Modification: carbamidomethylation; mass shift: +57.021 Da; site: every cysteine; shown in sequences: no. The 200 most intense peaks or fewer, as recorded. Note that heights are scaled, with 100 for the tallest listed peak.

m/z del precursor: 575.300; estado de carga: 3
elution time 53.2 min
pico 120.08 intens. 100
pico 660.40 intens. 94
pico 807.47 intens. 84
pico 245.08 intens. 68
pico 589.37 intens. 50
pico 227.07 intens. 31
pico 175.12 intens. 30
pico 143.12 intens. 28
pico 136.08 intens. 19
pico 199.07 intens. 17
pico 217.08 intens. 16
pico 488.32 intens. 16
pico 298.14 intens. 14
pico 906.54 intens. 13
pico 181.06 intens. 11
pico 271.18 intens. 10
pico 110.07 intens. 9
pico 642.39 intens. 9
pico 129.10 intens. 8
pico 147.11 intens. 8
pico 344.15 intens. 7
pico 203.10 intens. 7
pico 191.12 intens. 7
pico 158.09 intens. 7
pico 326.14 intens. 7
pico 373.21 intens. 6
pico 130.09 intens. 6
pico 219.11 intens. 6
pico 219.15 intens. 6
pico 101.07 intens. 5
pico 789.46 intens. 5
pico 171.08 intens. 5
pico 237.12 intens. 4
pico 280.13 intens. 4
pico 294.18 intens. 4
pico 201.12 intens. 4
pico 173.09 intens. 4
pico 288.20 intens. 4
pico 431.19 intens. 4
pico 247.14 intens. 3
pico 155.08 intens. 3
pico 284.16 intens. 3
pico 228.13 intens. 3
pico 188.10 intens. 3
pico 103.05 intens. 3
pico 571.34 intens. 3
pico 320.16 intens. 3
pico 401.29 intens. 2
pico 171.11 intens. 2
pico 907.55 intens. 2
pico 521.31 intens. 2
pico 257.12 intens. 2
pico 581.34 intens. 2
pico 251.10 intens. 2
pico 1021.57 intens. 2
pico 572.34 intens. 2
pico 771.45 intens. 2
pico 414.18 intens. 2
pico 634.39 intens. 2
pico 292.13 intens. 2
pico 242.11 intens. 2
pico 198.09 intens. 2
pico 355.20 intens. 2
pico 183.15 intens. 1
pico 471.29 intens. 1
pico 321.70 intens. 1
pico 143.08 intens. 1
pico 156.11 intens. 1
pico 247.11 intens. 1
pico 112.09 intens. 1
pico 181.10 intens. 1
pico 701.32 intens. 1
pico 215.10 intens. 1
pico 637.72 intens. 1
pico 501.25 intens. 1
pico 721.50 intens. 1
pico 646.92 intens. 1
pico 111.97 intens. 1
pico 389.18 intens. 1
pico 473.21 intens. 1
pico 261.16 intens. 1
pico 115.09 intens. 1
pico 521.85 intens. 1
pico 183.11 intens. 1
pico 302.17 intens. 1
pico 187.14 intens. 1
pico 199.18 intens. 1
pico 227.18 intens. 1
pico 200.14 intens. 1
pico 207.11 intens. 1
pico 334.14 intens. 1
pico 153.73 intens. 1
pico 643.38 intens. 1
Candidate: GLNTYQFEHINLFK
Confidence: fairly confident
Alternatives: none
Modified residues: none
Monoisotopic mass: 1722.8730 Da
Explained intensity: 24%
Backbone bonds with an ion: 6 of 13
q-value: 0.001
From protein: Aminoglycoside phosphotransferase domain-containing protein (TPE_0528, S6A811)
Order taken from the database: G1-L2, N3-E8, N11-L12
Ion assignments:
y1	147.11
y2	294.18
y4	521.31
y4(2+)	261.16
y5	634.39
y6	771.45
b2	171.11
y1-H2O	129.10
y1-NH3	130.09
a2	143.12
internal FEH	414.18
immonium Q	101.07
immonium H	110.07
immonium F	120.08
immonium Y	136.08

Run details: The sample: organism: Treponema pedis; material: cell pellet. Proteolytic enzyme: trypsin. Instrument | Q Exactive.